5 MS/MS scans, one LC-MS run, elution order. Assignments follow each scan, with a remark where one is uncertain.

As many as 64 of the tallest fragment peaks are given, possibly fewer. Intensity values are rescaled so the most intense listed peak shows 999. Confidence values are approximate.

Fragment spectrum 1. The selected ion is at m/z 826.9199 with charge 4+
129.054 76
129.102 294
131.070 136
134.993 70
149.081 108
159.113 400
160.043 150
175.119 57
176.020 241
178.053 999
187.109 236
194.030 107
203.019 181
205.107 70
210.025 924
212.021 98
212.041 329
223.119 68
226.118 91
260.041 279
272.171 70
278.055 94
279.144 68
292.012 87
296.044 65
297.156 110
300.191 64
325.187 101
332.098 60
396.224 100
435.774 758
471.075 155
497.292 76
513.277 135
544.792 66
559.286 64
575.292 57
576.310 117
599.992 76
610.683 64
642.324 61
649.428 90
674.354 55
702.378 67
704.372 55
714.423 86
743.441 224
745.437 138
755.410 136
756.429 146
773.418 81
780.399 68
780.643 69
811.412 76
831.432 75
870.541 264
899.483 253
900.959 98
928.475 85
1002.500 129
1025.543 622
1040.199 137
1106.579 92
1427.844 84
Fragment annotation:
175.119,y1
272.171,y2
756.429,y6
1427.844,y12
714.423,y12^2
1002.500,y27^3
1040.199,y28^3
780.399,y28^4
187.109,b2
300.191,b3
159.113,a2
780.643,y28^4 13C
Sequence: SVLSTGRNPSN(deam)SC(cam)DSGEKPVVTFKENIKPR
Probability correct: 0.20
Not ruled out: SVLSTGRN(deam)PSNSC(cam)DSGEKPVVTFKENIKPR [0.15]; SVLSTGRNPSNSC(cam)DSGEKPVVTFKENIKPR with an M+1 precursor [0.10]

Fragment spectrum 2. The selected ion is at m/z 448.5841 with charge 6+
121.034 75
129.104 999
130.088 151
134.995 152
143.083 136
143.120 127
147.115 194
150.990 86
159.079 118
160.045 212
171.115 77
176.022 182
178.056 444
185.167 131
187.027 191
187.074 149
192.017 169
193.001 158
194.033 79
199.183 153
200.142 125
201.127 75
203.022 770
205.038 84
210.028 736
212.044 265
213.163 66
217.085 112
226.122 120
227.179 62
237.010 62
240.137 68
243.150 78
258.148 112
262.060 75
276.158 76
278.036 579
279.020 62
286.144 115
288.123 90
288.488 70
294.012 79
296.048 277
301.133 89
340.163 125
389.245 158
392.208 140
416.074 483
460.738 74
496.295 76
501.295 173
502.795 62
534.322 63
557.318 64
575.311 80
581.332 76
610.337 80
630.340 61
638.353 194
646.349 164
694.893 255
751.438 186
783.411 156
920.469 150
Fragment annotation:
147.115,y1
276.158,y2
389.245,y3
575.311,y5
646.349,y6
783.411,y7
392.208,y7^2
920.469,y8
460.738,y8^2
581.332,y10^2
638.353,y11^2
694.893,y12^2
751.438,y13^2
501.295,y13^3
534.322,y14^3
143.083,b2
496.295,b6
610.337,b7
129.104,y1-18
130.088,y1-17
258.148,y2-18
240.137,b6-17^2
226.122,internal-PGA
286.144,internal-DAV
288.123,internal-TDA
Sequence: AAKPGANSTTDAVLLNKLHHAADLEK with an M+1 precursor
Probability correct: 0.98
Not ruled out: none

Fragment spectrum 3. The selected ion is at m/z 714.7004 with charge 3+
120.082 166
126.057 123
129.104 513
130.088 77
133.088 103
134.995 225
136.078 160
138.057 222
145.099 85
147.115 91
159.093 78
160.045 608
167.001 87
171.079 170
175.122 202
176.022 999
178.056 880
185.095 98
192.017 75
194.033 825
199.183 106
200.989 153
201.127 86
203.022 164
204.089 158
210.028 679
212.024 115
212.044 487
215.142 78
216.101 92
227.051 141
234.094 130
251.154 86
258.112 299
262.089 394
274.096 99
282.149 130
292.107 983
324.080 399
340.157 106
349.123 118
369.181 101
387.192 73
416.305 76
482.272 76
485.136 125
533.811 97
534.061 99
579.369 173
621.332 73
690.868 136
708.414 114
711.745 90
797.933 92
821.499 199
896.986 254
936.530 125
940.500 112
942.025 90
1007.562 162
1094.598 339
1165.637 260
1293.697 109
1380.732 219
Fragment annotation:
175.122,y1
416.305,y3
579.369,y4
708.414,y5
821.499,y6
936.530,y7
1007.562,y8
1094.598,y9
1165.637,y10
1293.697,y11
1380.732,y12
690.868,y12^2
797.933,y14^2
896.986,y16^2
940.500,y17^2
262.089,b2
349.123,b3
234.094,a2
387.192,internal-SPTT
136.078,immonium Y
Sequence: TC(cam)SPTTLSQASADLEYKLR with an M+1 precursor
Probability correct: 0.99
Not ruled out: none

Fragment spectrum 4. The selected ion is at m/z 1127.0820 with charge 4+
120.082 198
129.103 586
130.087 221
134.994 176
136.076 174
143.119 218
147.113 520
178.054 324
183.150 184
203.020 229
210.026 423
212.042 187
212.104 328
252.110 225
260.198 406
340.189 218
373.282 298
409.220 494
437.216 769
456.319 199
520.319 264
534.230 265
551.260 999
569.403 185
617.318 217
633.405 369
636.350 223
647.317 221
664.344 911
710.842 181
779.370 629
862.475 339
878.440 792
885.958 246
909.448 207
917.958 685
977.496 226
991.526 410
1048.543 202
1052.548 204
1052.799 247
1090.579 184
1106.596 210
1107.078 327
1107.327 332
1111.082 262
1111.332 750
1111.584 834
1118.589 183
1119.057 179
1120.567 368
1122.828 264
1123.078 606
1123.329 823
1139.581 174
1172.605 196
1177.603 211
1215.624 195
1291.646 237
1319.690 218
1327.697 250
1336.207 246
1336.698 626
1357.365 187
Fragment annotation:
147.113,y1
260.198,y2
373.282,y3
520.319,y4
633.405,y5
862.475,y7
977.496,y8
1090.579,y9
917.958,y16^2
437.216,b4
551.260,b5
664.344,b6
779.370,b7
878.440,b8
991.526,b9
1120.567,b10
710.842,b13^2
1336.207,b24^2
1048.543,b28^3
129.103,y1-18
130.087,y1-17
456.319,y4-64
569.403,y5-64
885.958,y16-64^2
909.448,y16-17^2
534.230,b5-17
647.317,b6-17
1327.697,b24-17^2
143.119,a2
409.220,a4
636.350,a6
1111.082,p-64^4
1122.828,p-17^4
212.104,internal-PN
252.110,internal-HN
120.082,immonium F
1111.332,p-64^4 13C
1111.584,p-64^4 13C2
1123.078,p-17^4 13C
1123.329,p-17^4 13C2
1336.698,b24^2 13C
Sequence: LGEHNIDVLEGNEQFINAAK(me)IITHPNFNGNTLDNDIM(ox)LIK
Probability correct: 0.70
Not ruled out: LGEHNIDVLEGNE(me)QFINAAKIITHPNFNGNTLDNDIM(ox)LIK [0.05]
Too few site-determining ions to place the modification firmly.

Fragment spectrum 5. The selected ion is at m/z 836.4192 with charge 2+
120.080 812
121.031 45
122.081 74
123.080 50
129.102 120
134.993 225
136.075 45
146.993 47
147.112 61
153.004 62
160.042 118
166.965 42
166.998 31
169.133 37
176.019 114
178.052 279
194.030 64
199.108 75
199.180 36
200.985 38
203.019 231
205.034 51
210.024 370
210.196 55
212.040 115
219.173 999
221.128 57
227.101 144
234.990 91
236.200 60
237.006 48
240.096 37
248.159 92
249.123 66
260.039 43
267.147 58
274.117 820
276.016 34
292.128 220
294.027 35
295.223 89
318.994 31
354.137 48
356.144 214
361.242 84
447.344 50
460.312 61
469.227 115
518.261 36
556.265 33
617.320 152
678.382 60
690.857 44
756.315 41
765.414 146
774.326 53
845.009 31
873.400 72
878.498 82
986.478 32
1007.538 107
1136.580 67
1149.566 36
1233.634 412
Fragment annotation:
147.112,y1
248.159,y2
361.242,y3
460.312,y4
678.382,y6
765.414,y7
878.498,y8
1007.538,y9
1136.580,y10
1233.634,y11
617.320,y11^2
690.857,y12^2
292.128,b2
129.102,y1-18
274.117,b2-18
356.144,internal-PEE
469.227,internal-PEEI
120.080,immonium F
Sequence: (carb)-TFFPEEISSMVLTK
Probability correct: 0.85
Not ruled out: none

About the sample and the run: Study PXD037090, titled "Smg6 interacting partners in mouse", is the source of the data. The sample derives from Mus musculus. The study asks how the NMD endonuclease SMG6 acts in male germ cells and whether it links to the chromatoid body and the piRNA pathway. Testis lysates from adult mice were immunoprecipitated with anti-SMG6, anti-SMG7 or rabbit IgG control, and the bound proteins were identified by mass spectrometry. Sample conditions: material: testis lysate; treatment: immunoprecipitation with anti-SMG7. Cleavage enzyme: trypsin. Measured on LTQ Orbitrap Elite (HCD).